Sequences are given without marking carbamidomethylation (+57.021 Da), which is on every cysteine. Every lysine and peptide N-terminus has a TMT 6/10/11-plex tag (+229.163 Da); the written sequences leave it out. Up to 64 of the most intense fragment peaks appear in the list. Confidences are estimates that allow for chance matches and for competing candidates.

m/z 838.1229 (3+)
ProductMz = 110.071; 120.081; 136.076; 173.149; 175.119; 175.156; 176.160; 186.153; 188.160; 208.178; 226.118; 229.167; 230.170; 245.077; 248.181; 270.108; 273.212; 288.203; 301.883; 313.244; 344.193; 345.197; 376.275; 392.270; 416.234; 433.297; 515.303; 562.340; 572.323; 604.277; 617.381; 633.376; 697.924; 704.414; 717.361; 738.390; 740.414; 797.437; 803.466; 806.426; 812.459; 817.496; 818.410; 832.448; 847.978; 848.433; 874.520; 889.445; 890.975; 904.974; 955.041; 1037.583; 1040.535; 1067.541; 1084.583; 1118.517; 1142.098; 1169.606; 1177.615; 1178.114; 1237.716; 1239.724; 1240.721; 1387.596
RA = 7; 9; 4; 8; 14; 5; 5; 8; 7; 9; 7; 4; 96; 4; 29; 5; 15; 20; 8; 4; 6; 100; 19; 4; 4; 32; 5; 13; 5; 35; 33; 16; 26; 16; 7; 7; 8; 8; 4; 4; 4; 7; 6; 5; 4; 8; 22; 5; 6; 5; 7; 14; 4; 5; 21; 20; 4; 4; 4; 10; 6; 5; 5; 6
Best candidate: DGSDITANDKYGLAAEGK
Match confidence: 99%
Molecular formula: C100[13C]12H181N24[15N]3O37 | Precursor mass error: +1.7 ppm | Matched intensity: 63% | Backbone bonds with an ion: 14 of 17 | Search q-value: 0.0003 | Protein match: Myosin-binding protein C, cardiac-type (Mybpc3, O70468) | Position in protein: 45-62 | Order not shown by the fragments: G2-D4, N8-D9
Fragment assignments:
345.197  b1
230.170  cleaved tag
604.277  b4
433.297  y2
697.924  y9++
874.520  y7
1084.583  y17++
1118.517  b9
376.275  y1
633.376  y4
704.414  y5
1037.583  y8
562.340  y3
848.433  b12++
717.361  b5
817.496  y6
955.041  y14++
738.390  b10++
818.410  b6
344.193  y5-NH3++
904.974  b13++
832.448  prec-NH3+++
889.445  b7
136.076  immonium Y
812.459  y11++
1040.535  b16++
847.978  y12++

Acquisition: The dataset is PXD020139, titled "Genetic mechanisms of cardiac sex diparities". Sample source (organism): Mus musculus. Sample conditions: material: heart; mixed conditions: sexes and strains or genotypes in one TMT set; fraction: 3. Protein cleavage by trypsin. The mass spectrometer used was Q Exactive HF, with HCD as the fragmentation method.